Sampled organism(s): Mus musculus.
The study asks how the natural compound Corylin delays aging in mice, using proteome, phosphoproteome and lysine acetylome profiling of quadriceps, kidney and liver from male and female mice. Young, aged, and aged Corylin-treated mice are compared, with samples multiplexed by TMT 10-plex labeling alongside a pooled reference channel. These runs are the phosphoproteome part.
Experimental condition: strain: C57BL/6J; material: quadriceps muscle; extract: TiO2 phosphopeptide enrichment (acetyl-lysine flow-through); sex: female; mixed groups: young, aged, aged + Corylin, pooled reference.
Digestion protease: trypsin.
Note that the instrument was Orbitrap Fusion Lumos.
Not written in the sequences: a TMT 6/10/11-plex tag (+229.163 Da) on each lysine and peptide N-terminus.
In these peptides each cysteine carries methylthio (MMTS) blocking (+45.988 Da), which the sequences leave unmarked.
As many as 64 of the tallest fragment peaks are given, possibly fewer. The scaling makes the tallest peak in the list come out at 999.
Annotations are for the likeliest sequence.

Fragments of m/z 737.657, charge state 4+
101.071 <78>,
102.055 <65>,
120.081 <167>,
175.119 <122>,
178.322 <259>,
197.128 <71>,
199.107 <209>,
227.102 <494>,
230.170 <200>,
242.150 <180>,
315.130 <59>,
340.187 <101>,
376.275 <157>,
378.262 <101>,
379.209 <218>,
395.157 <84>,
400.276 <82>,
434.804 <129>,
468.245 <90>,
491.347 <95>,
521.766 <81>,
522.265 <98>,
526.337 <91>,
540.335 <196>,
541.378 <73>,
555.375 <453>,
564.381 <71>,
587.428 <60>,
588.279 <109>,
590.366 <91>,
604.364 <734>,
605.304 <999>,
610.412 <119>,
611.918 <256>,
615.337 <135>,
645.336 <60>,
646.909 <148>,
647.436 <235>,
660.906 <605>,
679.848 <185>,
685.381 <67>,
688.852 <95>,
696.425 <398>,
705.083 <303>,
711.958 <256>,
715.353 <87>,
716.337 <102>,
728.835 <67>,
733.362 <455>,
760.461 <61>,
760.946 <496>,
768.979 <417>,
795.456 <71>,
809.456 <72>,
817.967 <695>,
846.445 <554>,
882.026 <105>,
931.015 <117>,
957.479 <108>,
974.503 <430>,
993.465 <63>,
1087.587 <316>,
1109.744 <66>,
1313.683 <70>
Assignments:
* 175.119 = y1
* 379.209 = y3
* 605.304 = y5
* 733.362 = y6
* 846.445 = y7
* 974.503 = y8
* 1087.587 = y9
* 1313.683 = y11
* 587.428 = b1
* 540.335 = b5^2
* 604.364 = b6^2
* 660.906 = b7^2
* 696.425 = b8^2
* 760.946 = b9^2
* 817.967 = b10^2
* 931.015 = b12^2
* 588.279 = y5-17
* 715.353 = y6-18
* 716.337 = y6-17
* 957.479 = y8-17
* 378.262 = b3-98^2
* 434.804 = b4-98^2
* 491.347 = b5-98^2
* 1109.744 = b6-98
* 555.375 = b6-98^2
* 611.918 = b7-98^2
* 647.436 = b8-98^2
* 711.958 = b9-98^2
* 768.979 = b10-98^2
* 809.456 = b10-17^2
* 882.026 = b12-98^2
* 199.107 = int. PE-28
* 227.102 = int. PE
* 242.150 = int. LQ
* 315.130 = int. AEN
* 340.187 = int. PEL
* 468.245 = int. PELQ
* 101.071 = immonium Q
* 102.055 = immonium E
* 120.081 = immonium F
* 230.170 = tag ion
Potential peptides:
  KVS(+79.97)LLQIAENPELQLQPEGFR, probability 0.99
Modified residues: phosphorylation on S3
Formula: C124[13C]8H218N31[15N]2O40P
Share of listed intensity explained: 81%
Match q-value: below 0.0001
From protein: Kelch domain-containing protein 7A (Klhdc7a, A2APT9)
Position in protein: 359-379
Taxon: Mus musculus
Neutral mass: 2946.599 Da
Order taken from the database: V2-L5, P11-E12, P17-E18, G19-F20